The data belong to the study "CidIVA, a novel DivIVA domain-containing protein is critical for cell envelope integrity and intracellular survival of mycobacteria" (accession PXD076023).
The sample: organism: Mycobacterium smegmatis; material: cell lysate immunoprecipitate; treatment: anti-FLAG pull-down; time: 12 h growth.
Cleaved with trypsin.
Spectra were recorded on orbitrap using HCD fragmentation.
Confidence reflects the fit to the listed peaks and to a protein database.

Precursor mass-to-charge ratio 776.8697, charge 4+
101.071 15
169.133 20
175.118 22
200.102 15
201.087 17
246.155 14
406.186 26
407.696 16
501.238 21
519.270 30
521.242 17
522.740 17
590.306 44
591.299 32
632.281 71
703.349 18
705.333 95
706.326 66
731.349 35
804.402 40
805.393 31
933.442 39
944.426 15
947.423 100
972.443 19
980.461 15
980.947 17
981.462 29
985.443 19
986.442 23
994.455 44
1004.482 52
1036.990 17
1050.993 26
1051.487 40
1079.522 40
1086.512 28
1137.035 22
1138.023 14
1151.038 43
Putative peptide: RSEAGMVTDPVTC(cam)RPDNTLAQ(deam)VDALC(cam)AR (99%)
Modified residues: carbamidomethylation on C13, deamidation on Q21 and carbamidomethylation on C26
Chemical formula: C125H210N40O46S3
Calculated monoisotopic mass: 3103.4485 Da
Mass error: +0.4 ppm
Cleavages seen: 17 of 27
Order not fixed by the main ion series: R1-G5, T12-T18
Peak annotations: y(1) at 175.118, y(2) at 246.155, y(3) at 406.186, y(4) at 519.270, y(5) at 590.306, y(6) at 705.333, y(7) at 804.402, y(8) at 933.442, y(9) at 1004.482, y(17)(2+) at 981.462, y(19)(2+) at 1079.522, y(20)(2+) at 1137.035, b(5) at 501.238, b(6) at 632.281, b(7) at 731.349, b(9) at 947.423, b(10)(2+) at 522.740, b(18)(2+) at 994.455, b(19)(2+) at 1050.993, b(20)(2+) at 1086.512, b(21)(2+) at 1151.038, b(8)-H2O(2+) at 407.696, b(18)-H2O(2+) at 985.443, EA internal at 201.087, b(19)(2+) iso1 at 1051.487